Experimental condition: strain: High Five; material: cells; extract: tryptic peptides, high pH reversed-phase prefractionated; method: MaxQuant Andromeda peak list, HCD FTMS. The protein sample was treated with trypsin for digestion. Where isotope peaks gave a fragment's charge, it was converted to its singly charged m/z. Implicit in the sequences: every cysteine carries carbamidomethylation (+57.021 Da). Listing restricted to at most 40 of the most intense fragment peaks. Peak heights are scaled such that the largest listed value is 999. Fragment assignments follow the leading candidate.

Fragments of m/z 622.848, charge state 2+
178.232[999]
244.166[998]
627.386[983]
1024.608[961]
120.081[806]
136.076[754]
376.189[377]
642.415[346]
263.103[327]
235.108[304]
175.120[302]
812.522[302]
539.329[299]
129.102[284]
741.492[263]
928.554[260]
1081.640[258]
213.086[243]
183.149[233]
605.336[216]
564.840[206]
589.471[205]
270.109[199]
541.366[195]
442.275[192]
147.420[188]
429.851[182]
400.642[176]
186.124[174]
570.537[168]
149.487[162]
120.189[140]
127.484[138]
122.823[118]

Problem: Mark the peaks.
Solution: y_2 +PK at 244.166 | y_5 +ALL at 541.366 | y_6 +T at 642.415 | y_7 +V at 741.492 | y_8 +A at 812.522 | y_10 +PD at 1024.608 | y_11 +G at 1081.640 | y_1-H2O at 129.102 | internal GPD at 270.109 | Imm-Y at 136.076

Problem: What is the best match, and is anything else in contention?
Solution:
1. YGPDAVTALLPK (0.99)

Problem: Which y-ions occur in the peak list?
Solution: y2, y5, y6, y7, y8, y10 and y11.

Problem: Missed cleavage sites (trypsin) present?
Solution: No missed cleavages.